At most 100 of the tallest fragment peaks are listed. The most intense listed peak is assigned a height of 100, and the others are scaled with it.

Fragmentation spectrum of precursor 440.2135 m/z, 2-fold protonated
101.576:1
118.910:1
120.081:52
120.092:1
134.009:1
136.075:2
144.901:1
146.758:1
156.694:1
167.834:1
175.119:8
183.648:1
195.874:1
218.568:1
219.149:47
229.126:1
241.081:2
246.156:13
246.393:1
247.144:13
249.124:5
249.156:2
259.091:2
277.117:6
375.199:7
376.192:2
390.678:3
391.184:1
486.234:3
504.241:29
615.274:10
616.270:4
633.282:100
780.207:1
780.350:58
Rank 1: VFEEEAR [secure, 99%]
Elemental formula: C38H58N10O14 | Monoisotopic mass: 878.4134 Da | Error: -1.1 ppm | Cleavages seen: 6 of 6 | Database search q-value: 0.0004 | Taxon: Eubacterium maltosivorans
Peaks accounted for:
120.081 → immonium F
175.119 → y1
219.149 → a2
229.126 → y2-NH3
241.081 → internal EE-H2O
246.156 → y2
247.144 → b2
249.124 → internal FE-CO
259.091 → internal EE
277.117 → internal FE
375.199 → y3
390.678 → y6++
486.234 → y4-H2O
504.241 → y4
615.274 → y5-H2O
633.282 → y5
780.350 → y6

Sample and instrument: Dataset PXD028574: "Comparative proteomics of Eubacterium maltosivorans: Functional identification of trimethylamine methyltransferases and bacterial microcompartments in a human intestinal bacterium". The analysed material came from Eubacterium maltosivorans. Conditions of this sample: material: cells; medium: basal medium with 2.5 g/L peptone and 2.5 g/L yeast extract; treatment: betaine; dose: 20 mM; time: late exponential phase. Proteolysis was carried out with trypsin. MS/MS on Orbitrap Exploris 480, fragmentation by HCD.